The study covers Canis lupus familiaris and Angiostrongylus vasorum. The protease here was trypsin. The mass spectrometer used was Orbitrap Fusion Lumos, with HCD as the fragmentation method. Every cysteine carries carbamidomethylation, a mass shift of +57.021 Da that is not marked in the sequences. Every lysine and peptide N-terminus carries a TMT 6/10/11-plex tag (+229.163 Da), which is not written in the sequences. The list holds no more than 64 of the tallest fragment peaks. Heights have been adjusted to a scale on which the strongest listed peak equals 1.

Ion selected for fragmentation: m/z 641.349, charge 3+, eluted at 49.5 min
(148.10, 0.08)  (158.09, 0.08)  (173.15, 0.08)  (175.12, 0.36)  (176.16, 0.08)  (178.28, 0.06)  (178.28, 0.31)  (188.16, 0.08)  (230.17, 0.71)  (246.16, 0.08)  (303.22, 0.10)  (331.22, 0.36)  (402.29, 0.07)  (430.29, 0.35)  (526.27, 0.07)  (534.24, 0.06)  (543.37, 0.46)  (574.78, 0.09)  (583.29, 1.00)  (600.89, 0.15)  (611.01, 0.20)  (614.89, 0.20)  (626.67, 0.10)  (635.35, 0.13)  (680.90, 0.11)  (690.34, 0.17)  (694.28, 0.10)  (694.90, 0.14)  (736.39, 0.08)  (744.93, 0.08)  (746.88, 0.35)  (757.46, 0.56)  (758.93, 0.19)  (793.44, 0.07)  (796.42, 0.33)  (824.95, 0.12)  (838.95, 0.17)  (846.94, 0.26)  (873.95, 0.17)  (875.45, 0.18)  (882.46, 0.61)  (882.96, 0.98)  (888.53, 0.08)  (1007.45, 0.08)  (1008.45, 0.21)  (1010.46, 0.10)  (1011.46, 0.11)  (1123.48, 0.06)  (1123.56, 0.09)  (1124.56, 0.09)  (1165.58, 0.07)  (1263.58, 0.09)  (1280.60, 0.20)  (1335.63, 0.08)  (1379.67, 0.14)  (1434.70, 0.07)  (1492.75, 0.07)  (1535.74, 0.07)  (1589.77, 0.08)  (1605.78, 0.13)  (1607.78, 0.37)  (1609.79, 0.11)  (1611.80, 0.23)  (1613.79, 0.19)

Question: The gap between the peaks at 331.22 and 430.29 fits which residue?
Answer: Observed difference: 99.07. Matching residue: valine (V). Residue mass: 99.07.

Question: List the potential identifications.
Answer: TVLVDNKCQCAR
Conf.: near certain, 99%

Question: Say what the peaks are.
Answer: y1-NH3 158.09, y1 175.12, tag ion 230.17, y2 246.16, a1 303.22, b1 331.22, a2 402.29, b2 430.29, y6++ 526.27, y4 534.24, b3 543.37, y7-NH3++ 574.78, y7++ 583.29, b7++ 614.89, precursor-H2O+++ 635.35, y9++ 690.34, y5 694.28, b8++ 694.90, y10++ 746.88, b5 757.46, b9++ 758.93, y11++ 796.42, b10++ 838.95, y7 1165.58, y8-NH3 1263.58, y8 1280.60, y9 1379.67, y10 1492.75

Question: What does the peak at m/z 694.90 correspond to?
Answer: m/z 694.90 is identified as b8++, representing the first 8 residues (TVLVDNKC), charge 2+.

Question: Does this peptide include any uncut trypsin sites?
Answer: 1 in total, after K7.